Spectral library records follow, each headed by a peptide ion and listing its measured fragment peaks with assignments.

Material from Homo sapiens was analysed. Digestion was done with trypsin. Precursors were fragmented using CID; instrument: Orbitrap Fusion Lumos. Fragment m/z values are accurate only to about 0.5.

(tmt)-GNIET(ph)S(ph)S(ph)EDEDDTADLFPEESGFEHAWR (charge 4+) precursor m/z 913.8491
514.21 (rel. 1)
546.28 (rel. 1)
603.72 (rel. 4)
643.43 (rel. 6) b4
652.74 (rel. 3)
668.36 (rel. 4)
672.97 (rel. 9) y11^2
717.31 (rel. 3)
725.69 (rel. 2)
726.33 (rel. 1)
746.47 (rel. 12) y12^2
766.17 (rel. 1)
774.59 (rel. 2)
783.46 (rel. 3)
802.95 (rel. 4) y13^2
824.72 (rel. 1)
832.30 (rel. 1)
833.97 (rel. 3)
835.98 (rel. 8)
840.48 (rel. 10)
855.95 (rel. 5)
859.80 (rel. 2)
860.50 (rel. 44) y14^2
861.73 (rel. 2)
864.96 (rel. 100)
866.01 (rel. 2)
880.43 (rel. 1)
896.03 (rel. 11) y15^2
931.79 (rel. 3)
932.89 (rel. 2)
938.87 (rel. 5)
946.53 (rel. 7) y16^2
958.25 (rel. 4)
976.19 (rel. 1)
983.93 (rel. 1)
994.70 (rel. 1)
1003.54 (rel. 2)
1004.34 (rel. 7)
1015.81 (rel. 2) b15-18^2
1052.40 (rel. 2)
1061.76 (rel. 13) y18^2
1081.41 (rel. 2) b16^2
1125.78 (rel. 2)
1126.48 (rel. 4)
1127.37 (rel. 1)
1154.93 (rel. 2)
1183.64 (rel. 6) y20^2
1402.45 (rel. 1)
Conf.: 98%